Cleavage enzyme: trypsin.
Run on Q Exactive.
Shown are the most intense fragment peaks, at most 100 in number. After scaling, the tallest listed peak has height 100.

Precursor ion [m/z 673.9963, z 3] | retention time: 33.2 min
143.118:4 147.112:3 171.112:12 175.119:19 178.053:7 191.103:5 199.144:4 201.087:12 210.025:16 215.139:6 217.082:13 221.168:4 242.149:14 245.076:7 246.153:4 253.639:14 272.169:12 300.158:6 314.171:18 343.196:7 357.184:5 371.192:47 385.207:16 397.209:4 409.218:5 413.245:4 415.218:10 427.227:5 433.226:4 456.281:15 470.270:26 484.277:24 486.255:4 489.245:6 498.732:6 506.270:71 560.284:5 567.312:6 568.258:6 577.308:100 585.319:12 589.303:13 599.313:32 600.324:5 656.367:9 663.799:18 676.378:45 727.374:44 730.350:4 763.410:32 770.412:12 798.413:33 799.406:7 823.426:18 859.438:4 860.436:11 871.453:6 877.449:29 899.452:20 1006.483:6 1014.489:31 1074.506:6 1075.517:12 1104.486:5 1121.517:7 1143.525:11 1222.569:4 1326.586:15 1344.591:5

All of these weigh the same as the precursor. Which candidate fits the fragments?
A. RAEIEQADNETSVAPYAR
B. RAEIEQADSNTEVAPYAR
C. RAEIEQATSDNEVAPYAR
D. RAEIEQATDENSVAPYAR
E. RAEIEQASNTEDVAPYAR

Answer: D
Per candidate, the matched b and y ions number 16 for A, 15 for B, 17 for C, 22 for D and 15 for E.

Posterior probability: 0.99
Annotation:
mz,ion
175.12,y1
246.15,y2
409.22,y3
506.27,y4
253.64,y4^2
577.31,y5
676.38,y6
763.41,y7
877.45,y8
1006.48,y9
1121.52,y10
1222.57,y11
357.18,b3
470.27,b4
599.31,b5
300.16,b5^2
727.37,b6
798.41,b7
899.45,b8
1014.49,b9
1143.53,b10
1344.59,b12
489.25,y4-NH3
560.28,y5-NH3
859.44,y8-H2O
860.44,y8-NH3
1104.49,y10-NH3
498.73,b9-H2O^2
1326.59,b12-H2O
663.80,b12-H2O^2
770.41,a7
143.12,int. VA-CO
171.11,int. VA
201.09,int. AE
217.08,int. TD
245.08,int. DE
314.17,int. AEI
371.19,int. IEQ